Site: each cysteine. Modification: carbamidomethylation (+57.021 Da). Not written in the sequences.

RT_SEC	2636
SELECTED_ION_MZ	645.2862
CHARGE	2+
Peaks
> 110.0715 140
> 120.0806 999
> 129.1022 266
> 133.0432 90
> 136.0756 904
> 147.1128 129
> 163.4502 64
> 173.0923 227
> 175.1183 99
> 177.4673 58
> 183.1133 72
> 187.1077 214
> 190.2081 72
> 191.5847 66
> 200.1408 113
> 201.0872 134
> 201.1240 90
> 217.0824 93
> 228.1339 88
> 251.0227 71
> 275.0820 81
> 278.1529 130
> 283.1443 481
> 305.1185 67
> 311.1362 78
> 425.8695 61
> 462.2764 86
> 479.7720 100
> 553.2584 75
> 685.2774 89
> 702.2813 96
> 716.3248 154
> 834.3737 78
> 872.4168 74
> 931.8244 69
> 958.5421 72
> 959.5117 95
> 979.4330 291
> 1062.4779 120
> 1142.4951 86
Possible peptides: {"FYGGCNEALMK": "confident"}
Mods: only the fixed ones | Calculated mass: 1288.5580 Da | Error: -0.1 ppm | Share of listed intensity explained: 62% | Species: Homo sapiens
Assigned peaks: imm F at 120.0806, y1-H2O at 129.1022, imm C(cam) at 133.0432, imm Y at 136.0756, y1 at 147.1128, int(EA-CO) at 173.0923, int(EA) at 201.0872, int(CN) at 275.0820, y2 at 278.1529, a2 at 283.1443, b2 at 311.1362, y4 at 462.2764, y9 at 979.4330, y10 at 1142.4951

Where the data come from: The sample was prepared from Homo sapiens. The proteins were cleaved with trypsin. The fragments were produced by HCD.